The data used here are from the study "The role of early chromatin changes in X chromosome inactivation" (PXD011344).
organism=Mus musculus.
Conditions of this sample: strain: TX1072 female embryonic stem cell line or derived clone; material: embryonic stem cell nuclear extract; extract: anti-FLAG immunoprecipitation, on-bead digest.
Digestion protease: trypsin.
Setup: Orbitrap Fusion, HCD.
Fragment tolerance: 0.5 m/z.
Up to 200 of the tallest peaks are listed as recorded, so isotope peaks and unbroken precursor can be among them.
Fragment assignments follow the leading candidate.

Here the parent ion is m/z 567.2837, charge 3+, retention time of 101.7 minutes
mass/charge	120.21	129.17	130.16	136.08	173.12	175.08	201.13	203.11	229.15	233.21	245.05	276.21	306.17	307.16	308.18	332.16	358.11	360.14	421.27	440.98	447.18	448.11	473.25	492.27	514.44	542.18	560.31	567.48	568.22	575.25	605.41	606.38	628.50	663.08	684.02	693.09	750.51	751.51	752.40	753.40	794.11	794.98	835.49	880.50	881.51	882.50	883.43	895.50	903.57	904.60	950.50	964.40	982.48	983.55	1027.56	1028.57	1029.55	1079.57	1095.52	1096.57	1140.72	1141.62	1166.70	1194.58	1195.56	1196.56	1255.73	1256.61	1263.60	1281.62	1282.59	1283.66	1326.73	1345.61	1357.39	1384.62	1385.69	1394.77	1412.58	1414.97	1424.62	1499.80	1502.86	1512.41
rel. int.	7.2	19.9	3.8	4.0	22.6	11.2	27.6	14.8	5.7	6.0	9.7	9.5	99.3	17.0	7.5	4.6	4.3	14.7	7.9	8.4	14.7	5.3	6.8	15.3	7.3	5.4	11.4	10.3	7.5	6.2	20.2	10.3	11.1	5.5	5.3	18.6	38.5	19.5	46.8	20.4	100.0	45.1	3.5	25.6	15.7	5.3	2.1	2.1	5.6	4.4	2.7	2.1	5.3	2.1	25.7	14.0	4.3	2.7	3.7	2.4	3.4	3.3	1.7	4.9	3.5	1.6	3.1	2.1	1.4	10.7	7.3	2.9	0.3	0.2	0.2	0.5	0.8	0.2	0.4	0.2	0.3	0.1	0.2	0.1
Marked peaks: y1 +R (175.08); y2 +M (306.17); y3 +D (421.27); y4 +A (492.27); y5 +L (605.41); y6 +F (752.40); y7 +K (880.50); y7^2 (440.98); y8 +F (1027.56); y8^2 (514.44); y9 +L (1140.72); y10 +D (1255.73); y10^2 (628.50); y11 +E (1384.62); y11^2 (693.09); y12 +D (1499.80); y12^2 (750.51); y13^2 +S (794.11); b2 +LS (201.13); b5 +DED (560.31); b9 (1095.52); b12 +LAD (1394.77); y11-H2O^2 (684.02); b5-H2O (542.18); a2 (173.12); imm. F (120.21); y5 isotope (606.38); y6 isotope (753.40); y7 isotope (881.51); y8 isotope (1028.57); b9 isotope (1096.57); y10 isotope (1256.61)
ID: LSDEDLFKFLADMR (0.99)
Chemical formula: C76H118N18O24S
Monoisotopic mass: 1698.8287 Da
Error: +0.3 ppm
Intensity explained: 65%
Cleavages seen: 13 of 13
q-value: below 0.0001